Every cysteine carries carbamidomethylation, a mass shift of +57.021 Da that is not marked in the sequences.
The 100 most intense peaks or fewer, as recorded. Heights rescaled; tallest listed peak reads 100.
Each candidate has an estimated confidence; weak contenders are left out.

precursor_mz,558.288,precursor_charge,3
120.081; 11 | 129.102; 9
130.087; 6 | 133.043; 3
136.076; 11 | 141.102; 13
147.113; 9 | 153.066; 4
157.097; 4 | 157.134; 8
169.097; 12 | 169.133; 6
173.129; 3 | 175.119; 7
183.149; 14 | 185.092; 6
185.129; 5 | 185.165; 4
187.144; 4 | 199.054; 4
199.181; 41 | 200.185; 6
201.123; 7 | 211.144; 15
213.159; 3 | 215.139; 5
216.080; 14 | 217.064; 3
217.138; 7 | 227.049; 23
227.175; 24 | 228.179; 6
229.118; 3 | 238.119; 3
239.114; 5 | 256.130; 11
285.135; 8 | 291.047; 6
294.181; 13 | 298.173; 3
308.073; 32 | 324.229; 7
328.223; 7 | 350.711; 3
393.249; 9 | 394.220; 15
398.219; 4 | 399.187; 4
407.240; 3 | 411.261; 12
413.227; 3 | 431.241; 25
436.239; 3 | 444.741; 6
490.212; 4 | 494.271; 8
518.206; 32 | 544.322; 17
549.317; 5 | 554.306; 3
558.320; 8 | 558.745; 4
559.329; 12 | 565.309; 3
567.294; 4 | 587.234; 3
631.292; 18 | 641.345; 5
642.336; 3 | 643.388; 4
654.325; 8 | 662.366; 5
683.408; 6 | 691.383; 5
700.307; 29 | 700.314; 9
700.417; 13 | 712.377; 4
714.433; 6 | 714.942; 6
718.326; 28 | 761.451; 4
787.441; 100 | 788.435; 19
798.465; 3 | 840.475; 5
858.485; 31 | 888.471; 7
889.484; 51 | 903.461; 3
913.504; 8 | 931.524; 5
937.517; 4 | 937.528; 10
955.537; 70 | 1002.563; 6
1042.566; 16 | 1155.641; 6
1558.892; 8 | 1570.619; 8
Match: CM[+15.9949]PLLSPASGVIHFK, probability 0.50; CM[+15.9949]PLISPASGVIHFK, probability 0.50
The I/L forms fit the peaks equally well.
Neutral mass: 1671.842 Da
Peak annotations (first sequence): {"147.113": "y1 +K", "294.181": "y2 +F", "431.241": "y3 +H", "544.322": "y4 +I", "643.388": "y5 +V", "700.417": "y6 +G", "350.711": "y6++", "787.441": "y7 +S", "394.220": "y7++", "858.485": "y8 +A", "955.537": "y9 +P", "1042.566": "y10 +S", "1155.641": "y11 +L", "683.408": "y13++ +PL", "308.073": "b2 +CM[+15.9949]", "518.206": "b4 +PL", "631.292": "b5 +L", "718.326": "b6 +S", "129.102": "y1-H2O", "130.087": "y1-NH3", "413.227": "y3-H2O", "840.475": "y8-H2O", "937.528": "y9-H2O", "567.294": "b5-CH4SO", "654.325": "b6-CH4SO", "700.314": "b6-H2O", "133.043": "a1", "490.212": "a4", "141.102": "internal PA-CO", "157.097": "internal GV", "169.097": "internal PA", "173.129": "internal LS-CO", "183.149": "internal PL-CO", "185.092": "internal SP", "185.165": "internal VI-CO", "199.181": "internal LL-CO", "201.123": "internal LS", "211.144": "internal PL", "213.159": "internal VI", "227.175": "internal LL", "238.119": "internal SPA-H2O", "256.130": "internal SPA", "285.135": "internal HF", "298.173": "internal LSP", "324.229": "internal PLL", "398.219": "internal IHF", "407.240": "internal GVIH", "411.261": "internal PLLS", "120.081": "imm F", "200.185": "internal LL-CO M+1", "228.179": "internal LL M+1"}

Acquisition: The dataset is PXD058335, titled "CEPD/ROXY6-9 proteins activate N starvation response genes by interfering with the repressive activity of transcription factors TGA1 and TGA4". Sampled organism(s): Arabidopsis thaliana. Sample details: strain: Col-0; material: root; treatment: biotin 150 µM, 1 h; extract: streptavidin pull-down of biotinylated proteins. Peptides were generated by digestion with trypsin. The peptides were measured on Q Exactive HF. Fragment peaks have been charge-reduced to 1+ wherever their charge could be determined.